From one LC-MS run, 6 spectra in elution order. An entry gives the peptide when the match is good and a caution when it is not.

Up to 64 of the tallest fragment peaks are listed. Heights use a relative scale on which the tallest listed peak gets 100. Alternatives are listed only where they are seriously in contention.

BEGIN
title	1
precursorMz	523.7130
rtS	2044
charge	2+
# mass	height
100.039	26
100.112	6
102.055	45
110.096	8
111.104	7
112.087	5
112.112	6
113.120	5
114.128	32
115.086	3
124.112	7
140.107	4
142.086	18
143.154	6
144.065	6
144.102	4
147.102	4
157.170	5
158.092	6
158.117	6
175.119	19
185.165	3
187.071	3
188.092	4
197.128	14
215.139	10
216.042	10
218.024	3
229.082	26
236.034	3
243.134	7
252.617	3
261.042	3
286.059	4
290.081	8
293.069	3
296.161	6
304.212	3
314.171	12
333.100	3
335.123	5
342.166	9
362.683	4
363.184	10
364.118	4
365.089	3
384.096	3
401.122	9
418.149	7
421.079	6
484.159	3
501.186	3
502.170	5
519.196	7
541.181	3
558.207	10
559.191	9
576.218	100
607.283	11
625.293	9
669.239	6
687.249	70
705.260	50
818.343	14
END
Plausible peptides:
- (+42.01)-GEIEGTY(+79.97)R | firm, 99%
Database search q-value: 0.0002
Protein: FERM, ARHGEF and pleckstrin domain-containing protein 2 (FARP2, O94887)
Location: 2-9
Peak assignments:
100.039: b1
102.055: imm. E
112.087: imm. R-NH3
158.092: y1-NH3
175.119: y1
187.071: internal-EG
215.139: internal-EI-CO
216.042: imm. Y(ph)
229.082: b2
243.134: internal-EI
314.171: a3
342.166: b3
401.122: y2-NH3
418.149: y2
501.186: y3-H2O
502.170: y3-NH3
519.196: y3
558.207: y4-H2O
559.191: y4-NH3
576.218: y4
687.249: y5-H2O
705.260: y5
818.343: y6

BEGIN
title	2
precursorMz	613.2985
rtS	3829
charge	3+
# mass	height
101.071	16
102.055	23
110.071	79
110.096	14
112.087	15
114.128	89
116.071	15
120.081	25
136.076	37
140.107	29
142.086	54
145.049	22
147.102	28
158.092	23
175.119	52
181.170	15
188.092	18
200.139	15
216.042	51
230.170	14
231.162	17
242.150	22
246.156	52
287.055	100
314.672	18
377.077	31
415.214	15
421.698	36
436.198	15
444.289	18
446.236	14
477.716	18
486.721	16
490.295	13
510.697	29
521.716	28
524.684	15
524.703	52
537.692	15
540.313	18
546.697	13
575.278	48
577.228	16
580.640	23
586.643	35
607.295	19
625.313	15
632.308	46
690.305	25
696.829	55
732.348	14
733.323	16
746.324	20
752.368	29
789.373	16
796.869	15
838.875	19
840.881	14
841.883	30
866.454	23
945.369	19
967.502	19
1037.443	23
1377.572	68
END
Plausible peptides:
- (+304.21)-RPY(+79.97)FTVDEAEAR | firm, 99%
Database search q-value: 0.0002
Protein: Nectin-1 (NECTIN1, Q15223)
Location: 466-477
Peak assignments:
102.055: imm. E
112.087: imm. R-NH3
120.081: imm. F
136.076: imm. Y
158.092: y1-NH3
175.119: y1
216.042: imm. Y(ph)
231.162: b1^2+
246.156: y2
446.236: y4
575.278: y5
580.640: precursor-H3PO4^3+
607.295: precursor-H2O^3+
632.308: b7^2+
690.305: y6
696.829: b8^2+
732.348: b9^2+
789.373: y7
796.869: b10^2+
1377.572: y11

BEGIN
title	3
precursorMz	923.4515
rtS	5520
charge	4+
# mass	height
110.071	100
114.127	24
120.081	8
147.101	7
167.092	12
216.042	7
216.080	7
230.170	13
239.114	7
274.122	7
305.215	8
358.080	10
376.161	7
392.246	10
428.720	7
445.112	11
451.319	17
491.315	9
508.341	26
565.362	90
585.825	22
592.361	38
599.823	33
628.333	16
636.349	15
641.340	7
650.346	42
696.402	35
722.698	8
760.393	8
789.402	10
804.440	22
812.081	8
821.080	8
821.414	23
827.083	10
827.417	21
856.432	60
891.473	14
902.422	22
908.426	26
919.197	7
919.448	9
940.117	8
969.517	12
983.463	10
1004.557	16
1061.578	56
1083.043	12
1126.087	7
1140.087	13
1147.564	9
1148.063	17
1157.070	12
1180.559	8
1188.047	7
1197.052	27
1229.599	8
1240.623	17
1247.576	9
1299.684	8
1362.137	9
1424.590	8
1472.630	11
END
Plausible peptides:
- (+304.21)-SVTPDSLGHTPPARGEEELS(+79.97)NYIC(+57.02)MGGK(+304.21) | good, 85%
- (+304.21)-SVTPDSLGHTPPARGEEELSNY(+79.97)IC(+57.02)MGGK(+304.21) | speculative, 15%
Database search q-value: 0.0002
Protein: Insulin receptor substrate 1 (IRS1, P35568)
Location: 444-471
Peak assignments, taking the likeliest candidate:
110.071: imm. H
239.114: internal-HT
274.122: internal-IC(+57.02)
305.215: tag ion
392.246: b1
428.720: y5^2+
445.112: internal-S(+79.97)NY
451.319: y1
491.315: b2
508.341: y2
565.362: y3
592.361: b3
599.823: b9^2+
641.340: b10-H2O^2+
650.346: b10^2+
696.402: y4
804.440: b5
856.432: y5
891.473: b6
908.426: y13-H3PO4^2+
919.197: precursor-NH3^4+
919.448: precursor-NH3^4+ isotope
969.517: y6
1004.557: b7
1061.578: b8
1083.043: b18^2+
1147.564: y18-H3PO4^2+
1148.063: y18-H3PO4^2+ isotope
1188.047: y18-NH3^2+
1229.599: y8-NH3
1299.684: b10

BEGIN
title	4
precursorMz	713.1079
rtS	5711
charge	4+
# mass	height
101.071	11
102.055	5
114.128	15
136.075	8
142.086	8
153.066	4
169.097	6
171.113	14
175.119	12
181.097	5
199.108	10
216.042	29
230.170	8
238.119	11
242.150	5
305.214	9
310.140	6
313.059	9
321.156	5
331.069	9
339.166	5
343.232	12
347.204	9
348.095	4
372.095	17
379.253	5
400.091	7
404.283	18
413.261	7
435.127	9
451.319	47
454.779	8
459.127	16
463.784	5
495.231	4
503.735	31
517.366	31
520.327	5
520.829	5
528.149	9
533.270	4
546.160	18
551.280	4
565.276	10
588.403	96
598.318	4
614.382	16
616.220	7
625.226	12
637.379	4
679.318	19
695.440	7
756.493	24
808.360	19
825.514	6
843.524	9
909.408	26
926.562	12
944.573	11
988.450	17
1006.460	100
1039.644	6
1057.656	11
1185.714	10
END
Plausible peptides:
- (+304.21)-VLAPASTLQSSY(+79.97)QIPTENSMTAR | fair, 70%
- (+304.21)-VLAPASTLQSS(+79.97)YQIPTENSMTAR | speculative, 15%
- (+304.21)-VLAPASTLQS(+79.97)SYQIPTENSMTAR | speculative, 10%
Protein: Desmoglein-2 (DSG2, Q14126)
Location: 1050-1072
Peak assignments, taking the likeliest candidate:
101.071: imm. Q
102.055: imm. E
136.075: imm. Y
169.097: internal-AP
171.113: internal-PT-CO
175.119: y1
181.097: internal-PT-H2O
199.108: internal-PT
216.042: imm. Y(ph)
242.150: internal-LQ
305.214: tag ion
313.059: internal-SY(+79.97)-H2O
331.069: internal-SY(+79.97)
347.204: y3
372.095: internal-Y(+79.97)Q
404.283: b1
459.127: internal-SY(+79.97)Q
503.735: y9^2+
517.366: b2
546.160: internal-QSSY(+79.97)
565.276: y5
588.403: b3
598.318: internal-PASTLQ
679.318: y6
756.493: b5
808.360: y7
825.514: b6-H2O
843.524: b6
909.408: y8
926.562: b7-H2O
944.573: b7
988.450: y9-H2O
1006.460: y9
1039.644: b8-H2O
1057.656: b8
1185.714: b9

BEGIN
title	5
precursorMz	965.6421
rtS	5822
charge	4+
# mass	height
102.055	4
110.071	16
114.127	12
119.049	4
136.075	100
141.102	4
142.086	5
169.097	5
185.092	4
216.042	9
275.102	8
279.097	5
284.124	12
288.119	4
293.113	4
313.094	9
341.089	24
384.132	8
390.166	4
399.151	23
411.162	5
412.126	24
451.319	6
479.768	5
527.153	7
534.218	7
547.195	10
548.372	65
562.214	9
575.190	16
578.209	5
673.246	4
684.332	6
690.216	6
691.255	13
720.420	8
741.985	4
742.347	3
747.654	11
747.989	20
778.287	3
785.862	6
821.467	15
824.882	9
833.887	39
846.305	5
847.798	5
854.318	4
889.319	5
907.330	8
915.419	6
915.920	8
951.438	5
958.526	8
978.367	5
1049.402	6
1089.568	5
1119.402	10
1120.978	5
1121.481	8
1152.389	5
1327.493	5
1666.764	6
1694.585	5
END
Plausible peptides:
- (+42.01)-SYPADDYESEAAYDPY(+79.97)AYPSDYDMHTGDPK(+304.21) | fair, 80%
- (+42.01)-SYPADDYESEAAY(+79.97)DPYAYPSDYDMHTGDPK(+304.21) | speculative, 5%
- none of these | speculative, 15%
Protein: Eukaryotic translation initiation factor 3 subunit L (EIF3L, Q9Y262)
Location: 2-31
Peak assignments, taking the likeliest candidate:
102.055: a1
110.071: imm. H
136.075: imm. Y
141.102: internal-PA-CO
169.097: internal-PA
185.092: internal-PS
216.042: imm. Y(ph)
275.102: b2-H2O
279.097: internal-DY
284.124: internal-PAD
288.119: internal-SEA
293.113: b2
313.094: internal-PY(+79.97)-CO
341.089: internal-PY(+79.97)
384.132: internal-DMH
390.166: b3
399.151: internal-PADD
411.162: internal-HTGD
412.126: internal-PY(+79.97)A
451.319: y1
479.768: y6^2+
527.153: internal-DPY(+79.97)A
547.195: internal-YDMH
548.372: y2
562.214: internal-PADDY
575.190: internal-PY(+79.97)AY
578.209: internal-PSDYD
673.246: b6-H2O
684.332: y9^2+
691.255: b6
720.420: y4
747.654: y16^3+
747.989: y16^3+ isotope
821.467: y5
824.882: y12-H2O^2+
833.887: y12^2+
854.318: b7
915.419: y13^2+
915.920: y13^2+ isotope
958.526: y6
1089.568: y7
1120.978: y16^2+
1121.481: y16^2+ isotope
1666.764: y12

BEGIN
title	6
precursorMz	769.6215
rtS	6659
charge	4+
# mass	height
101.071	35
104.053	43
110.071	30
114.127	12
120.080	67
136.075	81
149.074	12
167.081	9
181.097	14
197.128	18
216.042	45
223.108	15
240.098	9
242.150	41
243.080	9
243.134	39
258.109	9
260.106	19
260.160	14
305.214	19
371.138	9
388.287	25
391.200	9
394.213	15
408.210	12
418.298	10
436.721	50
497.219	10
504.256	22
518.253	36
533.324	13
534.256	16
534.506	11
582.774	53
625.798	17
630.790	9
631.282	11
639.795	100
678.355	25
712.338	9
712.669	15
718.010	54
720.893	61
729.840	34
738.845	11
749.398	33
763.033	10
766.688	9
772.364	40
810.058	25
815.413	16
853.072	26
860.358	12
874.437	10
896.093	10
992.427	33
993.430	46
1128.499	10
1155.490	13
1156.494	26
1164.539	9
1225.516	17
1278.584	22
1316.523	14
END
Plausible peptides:
- (+304.21)-MQNHGYENPTY(+79.97)K(+304.21)YLEQMQI | fair, 75%
- (+304.21)-MQNHGYENPTYK(+304.21)Y(+79.97)LEQMQI | speculative, 20%
Protein: Amyloid beta precursor like protein 2 (APLP2, Q06481)
Location: 745-763
Peak assignments, taking the likeliest candidate:
101.071: imm. Q
104.053: imm. M
110.071: imm. H
136.075: imm. Y
216.042: imm. Y(ph)
240.098: internal-EQ-H2O
242.150: y2-H2O
243.134: y2-NH3
258.109: internal-EQ
260.106: internal-QM
260.160: y2
305.214: tag ion
391.200: y3
408.210: b4^2+
436.721: b5^2+
518.253: b6^2+
534.256: internal-YLEQ
582.774: b7^2+
630.790: b8-H2O^2+
639.795: b8^2+
678.355: b3
718.010: b12^3+
729.840: b10-H2O^2+
738.845: b10^2+
772.364: b13^3+
810.058: b14^3+
815.413: b4
853.072: b15^3+
860.358: b11^2+
874.437: internal-PTY(+79.97)K(+304.21)
1164.539: b7
1278.584: b8

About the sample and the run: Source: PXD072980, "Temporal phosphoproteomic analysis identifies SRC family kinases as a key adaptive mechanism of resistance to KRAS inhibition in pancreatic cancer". Derived from Homo sapiens. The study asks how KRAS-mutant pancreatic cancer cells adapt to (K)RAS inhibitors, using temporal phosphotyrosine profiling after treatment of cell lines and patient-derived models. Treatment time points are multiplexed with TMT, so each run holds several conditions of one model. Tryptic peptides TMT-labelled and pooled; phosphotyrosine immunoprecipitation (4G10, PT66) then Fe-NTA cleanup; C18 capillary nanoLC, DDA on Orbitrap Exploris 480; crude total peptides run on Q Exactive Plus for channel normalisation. Sample details: strain: Panc 04.03; material: pancreatic cancer cells. Peptides were produced with trypsin as the protease. The instrument was Orbitrap Exploris 480, and the fragmentation method was HCD.